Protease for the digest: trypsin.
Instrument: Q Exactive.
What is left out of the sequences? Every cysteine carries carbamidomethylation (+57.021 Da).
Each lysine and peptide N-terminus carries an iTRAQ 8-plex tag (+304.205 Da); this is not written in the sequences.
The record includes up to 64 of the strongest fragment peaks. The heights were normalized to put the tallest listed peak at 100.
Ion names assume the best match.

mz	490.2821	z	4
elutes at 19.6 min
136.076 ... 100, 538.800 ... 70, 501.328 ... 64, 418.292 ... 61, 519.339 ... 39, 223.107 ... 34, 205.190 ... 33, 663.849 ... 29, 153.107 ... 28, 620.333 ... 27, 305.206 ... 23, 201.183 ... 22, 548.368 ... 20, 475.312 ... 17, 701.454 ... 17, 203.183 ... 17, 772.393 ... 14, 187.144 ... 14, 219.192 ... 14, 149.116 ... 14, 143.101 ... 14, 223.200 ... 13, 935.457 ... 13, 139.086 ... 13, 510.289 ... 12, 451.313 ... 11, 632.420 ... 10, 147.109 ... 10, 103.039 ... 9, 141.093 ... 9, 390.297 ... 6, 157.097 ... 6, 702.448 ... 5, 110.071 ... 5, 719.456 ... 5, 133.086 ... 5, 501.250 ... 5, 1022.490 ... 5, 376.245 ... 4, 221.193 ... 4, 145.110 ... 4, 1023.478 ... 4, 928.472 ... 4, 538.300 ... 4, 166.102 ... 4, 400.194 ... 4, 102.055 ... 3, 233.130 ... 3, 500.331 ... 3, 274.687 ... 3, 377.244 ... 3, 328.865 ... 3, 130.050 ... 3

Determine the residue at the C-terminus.
K (lysine).

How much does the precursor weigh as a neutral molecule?
Mass (neutral) 1957.099 Da, computed as (m/z − 1.00728) × 4.

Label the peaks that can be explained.
y1 +K	451.313
y2 +P	548.368
y2^2	274.687
y6^2	510.289
y7^2 +G	538.800
y8^2 +Y	620.333
y9^2 +S	663.849
b1 +L	418.292
b2 +T	519.339
b3 +L	632.420
b4 +S	719.456
b2-H2O	501.328
b4-H2O	701.454
a1	390.297
internal GGER	400.194
Imm-E	102.055
Imm-Y	136.076

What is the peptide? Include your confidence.
1) LTLSYGGEREPK (prob. 99%)